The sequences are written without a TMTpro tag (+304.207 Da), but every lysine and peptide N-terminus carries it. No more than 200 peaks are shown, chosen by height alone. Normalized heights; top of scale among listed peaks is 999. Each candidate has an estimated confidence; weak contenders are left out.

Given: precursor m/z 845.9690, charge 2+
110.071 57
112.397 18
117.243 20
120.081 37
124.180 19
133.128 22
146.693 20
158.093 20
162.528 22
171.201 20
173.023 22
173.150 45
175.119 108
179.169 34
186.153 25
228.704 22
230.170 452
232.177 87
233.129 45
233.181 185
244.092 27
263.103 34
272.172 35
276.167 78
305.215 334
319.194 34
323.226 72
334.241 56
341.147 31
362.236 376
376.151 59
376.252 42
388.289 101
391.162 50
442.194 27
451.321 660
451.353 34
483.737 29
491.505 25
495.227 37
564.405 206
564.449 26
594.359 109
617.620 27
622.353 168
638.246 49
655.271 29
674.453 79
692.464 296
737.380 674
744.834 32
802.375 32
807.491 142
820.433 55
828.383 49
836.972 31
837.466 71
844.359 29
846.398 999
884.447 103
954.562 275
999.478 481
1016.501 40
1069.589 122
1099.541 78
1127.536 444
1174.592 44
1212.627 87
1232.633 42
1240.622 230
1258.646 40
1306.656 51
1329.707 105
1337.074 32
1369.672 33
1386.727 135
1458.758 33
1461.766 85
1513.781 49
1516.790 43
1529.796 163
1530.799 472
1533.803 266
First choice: GPYDFDQIK
Confidence in the match: firm
Modifications: only the fixed ones; Molecular formula: C66[13C]14H121N13[15N]4O22; Theoretical neutral mass: 1689.9223 Da; Precursor mass error: +0.7 ppm; Explained intensity: 53%; Cleavages seen: 7 of 8; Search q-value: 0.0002; Source protein: WD repeat-containing protein 44 (Wdr44, Q6NVE8); Neutral mass: 1689.923 Da; Residues the ladder does not order: P2-Y3
Fragment annotation: b4 (737.380), y1 (451.321), b6 (999.478), b7 (1127.536), b1 (362.236), cleaved tag (305.215), y3 (692.464), y5 (954.562), b8 (1240.622), y2 (564.405), b3 (622.353), y4 (807.491), y6 (1069.589), a3 (594.359), y8 (1329.707), b5 (884.447), a8 (1212.627), y3-H2O (674.453), a7 (1099.541), PYD internal (376.151), a1 (334.241), FDQ internal (391.162), PYDFD internal (638.246), F immonium (120.081), DF internal (263.103), precursor-H2O 2+ (836.972), DQ internal (244.092)

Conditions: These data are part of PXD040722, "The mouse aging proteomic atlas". organism=Mus musculus. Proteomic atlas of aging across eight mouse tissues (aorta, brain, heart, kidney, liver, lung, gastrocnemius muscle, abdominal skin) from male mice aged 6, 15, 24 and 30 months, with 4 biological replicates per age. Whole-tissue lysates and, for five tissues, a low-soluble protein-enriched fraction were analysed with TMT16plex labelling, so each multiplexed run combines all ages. Experimental condition: strain: C57BL/6J; genotype: wild type; mixed in run: ages 6, 15, 24 and 30 months. Protein cleavage by trypsin. Which instrument? Orbitrap Fusion Lumos.